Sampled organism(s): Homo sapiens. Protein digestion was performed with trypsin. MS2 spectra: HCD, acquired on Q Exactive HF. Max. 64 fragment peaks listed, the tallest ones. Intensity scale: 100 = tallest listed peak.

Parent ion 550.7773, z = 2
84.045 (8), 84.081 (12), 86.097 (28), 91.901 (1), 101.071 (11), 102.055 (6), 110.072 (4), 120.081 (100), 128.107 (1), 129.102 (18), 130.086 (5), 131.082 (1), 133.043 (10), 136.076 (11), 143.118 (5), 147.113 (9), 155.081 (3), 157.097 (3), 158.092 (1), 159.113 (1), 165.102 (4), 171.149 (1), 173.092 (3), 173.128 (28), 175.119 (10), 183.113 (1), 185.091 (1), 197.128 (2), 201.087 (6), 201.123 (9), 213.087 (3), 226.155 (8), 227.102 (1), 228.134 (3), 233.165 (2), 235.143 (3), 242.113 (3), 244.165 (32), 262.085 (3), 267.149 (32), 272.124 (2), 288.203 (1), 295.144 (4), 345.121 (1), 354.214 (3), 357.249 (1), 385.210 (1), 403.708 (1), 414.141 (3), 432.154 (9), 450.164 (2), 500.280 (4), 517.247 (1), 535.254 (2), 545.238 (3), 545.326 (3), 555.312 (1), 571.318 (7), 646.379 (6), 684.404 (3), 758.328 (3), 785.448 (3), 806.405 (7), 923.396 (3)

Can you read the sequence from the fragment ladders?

The precursor ion (m/z 550.7773, charge 2+) has a neutral mass of 1099.540 Da.

y ions in order from the C-terminus, measured from water plus a proton (19.018):
y1 147.113: +128.095 = K
y2 244.165: +97.052 = P
y3 357.249: +113.084 = L/I
y5 545.326: +188.077 = a gap (could be G + M, or S + T, in either order)
y6 646.379: +101.053 = T
y7 806.405: +160.026 = C(+57.02)
The gap from the last y ion to the whole peptide (MH+) is 294.14, which corresponds to a mass that would fit F + F

The steps fix <gap 294.14>C[Carbamidomethyl]T<gap 188.077>LPK, where a mass stands for residues that they leave open. L = Leu or Ile.

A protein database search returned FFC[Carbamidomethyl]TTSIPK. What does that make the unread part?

294.14: FF, 294.137 by calculation
188.077: TS, 188.080 by calculation
Calculated mass 1099.537 Da; observed 1099.540 Da.

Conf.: near certain
Peak assignments: immonium F = 120.081, a2 = 267.149, y2 = 244.165, int(SI-CO) = 173.128, immonium L/I = 86.097, y1-H2O = 129.102, immonium K-NH3 = 84.081, immonium C(cam) = 133.043, y1 = 147.113, int(SI) = 201.123, y2-H2O = 226.155, y7 = 806.405, y6 = 646.379, y1-NH3 = 130.086, b2 = 295.144, y5 = 545.326, int(C[Carbamidomethyl]T) = 262.085, int(C[Carbamidomethyl]TTS) = 450.164, y3 = 357.249, int(SI-H2O) = 183.113, y7^2 = 403.708